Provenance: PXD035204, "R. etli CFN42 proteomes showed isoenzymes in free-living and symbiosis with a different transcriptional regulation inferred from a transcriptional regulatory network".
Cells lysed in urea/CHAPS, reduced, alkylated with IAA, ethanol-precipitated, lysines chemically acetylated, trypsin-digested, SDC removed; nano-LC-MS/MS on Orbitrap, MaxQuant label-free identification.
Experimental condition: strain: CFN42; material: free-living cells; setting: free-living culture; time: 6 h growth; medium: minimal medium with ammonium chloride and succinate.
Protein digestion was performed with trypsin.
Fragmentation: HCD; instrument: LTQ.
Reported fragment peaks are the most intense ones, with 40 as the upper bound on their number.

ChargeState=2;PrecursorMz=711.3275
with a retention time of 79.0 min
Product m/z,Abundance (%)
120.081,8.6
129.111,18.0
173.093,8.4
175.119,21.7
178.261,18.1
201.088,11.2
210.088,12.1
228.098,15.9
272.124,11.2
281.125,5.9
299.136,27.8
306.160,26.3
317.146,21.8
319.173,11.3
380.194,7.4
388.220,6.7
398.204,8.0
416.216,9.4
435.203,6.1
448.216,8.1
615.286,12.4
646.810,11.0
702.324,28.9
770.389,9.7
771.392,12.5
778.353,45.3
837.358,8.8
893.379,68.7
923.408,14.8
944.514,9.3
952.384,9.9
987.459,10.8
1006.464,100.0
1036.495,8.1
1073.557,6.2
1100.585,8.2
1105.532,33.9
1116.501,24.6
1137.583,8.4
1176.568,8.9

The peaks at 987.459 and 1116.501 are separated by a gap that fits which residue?
With a residue mass of 129.043, glutamate (E) matches the gap of 129.042.

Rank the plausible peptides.
EALRDAMAEEMR
Assignment confidence: 0.99

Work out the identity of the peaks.
173.093  a2
175.119  y1
201.088  b2
306.160  y2
435.203  y3
646.810  y11(2+)
702.324  p-H2O(2+)
837.358  y7
952.384  y8
987.459  b9
1116.501  b10
Apparently also in the isolation window: GSTAVLDGC[+57.0215]IEGSR (2+), giving b4 317.146, y3 319.173, b5 416.216, y4 448.216, y7 778.353, y8 893.379, y9 1006.464, y10 1105.532, y11 1176.568